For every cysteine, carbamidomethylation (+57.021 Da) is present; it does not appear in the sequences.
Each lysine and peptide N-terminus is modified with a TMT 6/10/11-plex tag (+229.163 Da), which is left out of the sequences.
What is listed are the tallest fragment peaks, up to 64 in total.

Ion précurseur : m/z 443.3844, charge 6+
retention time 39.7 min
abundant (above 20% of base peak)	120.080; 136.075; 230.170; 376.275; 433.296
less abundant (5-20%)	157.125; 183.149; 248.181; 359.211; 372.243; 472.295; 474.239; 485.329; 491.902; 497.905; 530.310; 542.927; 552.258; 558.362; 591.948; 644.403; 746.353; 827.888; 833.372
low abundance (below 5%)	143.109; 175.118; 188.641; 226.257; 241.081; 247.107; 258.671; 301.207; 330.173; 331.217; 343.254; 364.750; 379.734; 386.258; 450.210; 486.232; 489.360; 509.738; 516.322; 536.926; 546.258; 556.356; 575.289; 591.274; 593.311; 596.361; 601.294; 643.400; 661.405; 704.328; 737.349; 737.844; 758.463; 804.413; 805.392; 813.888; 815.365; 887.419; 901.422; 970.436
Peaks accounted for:
y1	376.275
y1++	188.641
y2	433.296
y3	596.361
b1	359.211
b2	474.239
b3	575.289
b4	704.328
b5	833.372
b6	970.436
b10++	746.353
b10+++	497.905
b11++	827.888
b11+++	552.258
b12++	901.422
b5-H2O	815.365
b10-H2O++	737.349
b10-NH3++	737.844
a1	331.217
immonium F	120.080
immonium Y	136.075
tag ion	230.170
Potential peptides:
1) EDTEEHHLRDYFEEYGK (99%)
Theoretical neutral mass: 2654.2655 Da | Precursor error: -1.0 ppm | Cleavages seen: 12 of 16 | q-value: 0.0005 | From protein: Heterogeneous nuclear ribonucleoproteins A2/B1 (HNRNPA2B1, P22626) | Residues: 121-137 | Taxon: Homo sapiens | Stretches of unproven order: H7-D10

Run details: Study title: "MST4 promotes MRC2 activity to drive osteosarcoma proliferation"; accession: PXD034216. Origin (species): Homo sapiens. Sample details: strain: SaOS-2; material: osteosarcoma cells; tmt mix: MST4 overexpression and empty vector control, three replicates each. Peptides were generated by digestion with trypsin. Instrument and fragmentation method: Orbitrap Fusion, HCD.